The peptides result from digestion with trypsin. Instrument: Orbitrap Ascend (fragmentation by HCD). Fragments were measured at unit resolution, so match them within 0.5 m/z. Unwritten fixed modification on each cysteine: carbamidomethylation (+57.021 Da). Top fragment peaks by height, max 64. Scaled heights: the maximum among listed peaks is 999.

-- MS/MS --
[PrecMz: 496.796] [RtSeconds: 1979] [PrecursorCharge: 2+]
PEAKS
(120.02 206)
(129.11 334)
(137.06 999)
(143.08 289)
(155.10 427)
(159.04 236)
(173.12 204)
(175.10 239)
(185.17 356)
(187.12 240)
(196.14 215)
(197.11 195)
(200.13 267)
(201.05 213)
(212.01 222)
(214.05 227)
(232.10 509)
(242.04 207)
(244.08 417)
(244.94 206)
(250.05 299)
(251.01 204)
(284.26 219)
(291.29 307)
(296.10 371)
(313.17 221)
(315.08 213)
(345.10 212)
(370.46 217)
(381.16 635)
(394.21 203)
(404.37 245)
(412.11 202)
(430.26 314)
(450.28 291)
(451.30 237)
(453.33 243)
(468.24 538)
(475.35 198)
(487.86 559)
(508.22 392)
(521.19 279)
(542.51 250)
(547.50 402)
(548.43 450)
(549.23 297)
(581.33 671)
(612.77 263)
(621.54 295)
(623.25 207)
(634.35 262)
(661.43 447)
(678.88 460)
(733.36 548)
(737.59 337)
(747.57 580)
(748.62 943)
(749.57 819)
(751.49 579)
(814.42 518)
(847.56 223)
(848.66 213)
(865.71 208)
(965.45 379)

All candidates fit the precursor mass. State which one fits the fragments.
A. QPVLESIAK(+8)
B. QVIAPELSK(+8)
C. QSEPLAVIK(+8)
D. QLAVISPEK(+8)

D, QLAVISPEK(+8). Count of matched b and y ions: 2 for A, 6 for B, 2 for C and 11 for D.

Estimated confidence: 99%
Peak assignments:
* 137.06 = y1-H2O
* 155.10 = y1
* 214.05 = a2
* 242.04 = b2
* 284.26 = y2
* 291.29 = y5²⁺
* 296.10 = b3-NH3
* 313.17 = b3
* 381.16 = y3
* 394.21 = b4-H2O
* 412.11 = b4
* 450.28 = y4-H2O
* 468.24 = y4
* 487.86 = p-H2O²⁺
* 581.33 = y5
* 751.49 = y7